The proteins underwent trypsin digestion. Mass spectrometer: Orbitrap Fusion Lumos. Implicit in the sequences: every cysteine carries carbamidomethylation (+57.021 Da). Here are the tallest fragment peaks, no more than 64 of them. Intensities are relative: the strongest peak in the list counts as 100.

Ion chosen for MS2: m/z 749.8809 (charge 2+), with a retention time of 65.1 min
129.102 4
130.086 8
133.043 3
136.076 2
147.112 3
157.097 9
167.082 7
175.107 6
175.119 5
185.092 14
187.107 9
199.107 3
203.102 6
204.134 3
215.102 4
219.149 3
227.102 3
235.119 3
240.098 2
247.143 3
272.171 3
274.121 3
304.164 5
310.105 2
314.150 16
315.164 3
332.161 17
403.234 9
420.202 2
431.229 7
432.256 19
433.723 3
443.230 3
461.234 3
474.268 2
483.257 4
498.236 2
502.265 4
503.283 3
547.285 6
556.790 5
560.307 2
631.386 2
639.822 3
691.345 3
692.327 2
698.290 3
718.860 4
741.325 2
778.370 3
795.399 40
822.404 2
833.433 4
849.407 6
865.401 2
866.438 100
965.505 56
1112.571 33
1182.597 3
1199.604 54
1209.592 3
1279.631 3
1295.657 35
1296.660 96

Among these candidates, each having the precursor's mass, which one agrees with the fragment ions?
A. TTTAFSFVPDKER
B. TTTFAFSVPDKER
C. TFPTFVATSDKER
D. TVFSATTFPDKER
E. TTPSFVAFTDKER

Final answer: E, TTPSFVAFTDKER.

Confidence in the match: secure
Peak identities:
175.11  a2
175.12  y1
185.09  b2-H2O
199.11  int. TP
203.10  b2
219.15  int. FV-CO
247.14  int. FV
304.16  y2
314.15  int. PSF-H2O
332.16  int. PSF
431.23  int. PSFV
432.26  y3
433.72  y7 2+
483.26  y8 2+
502.27  int. PSFVA
547.29  y4
556.79  y9 2+
639.82  y11-H2O 2+
778.37  y6-NH3
795.40  y6
849.41  y7-NH3
866.44  y7
965.51  y8
1112.57  y9
1199.60  y10
1279.63  y11-NH3
1296.66  y11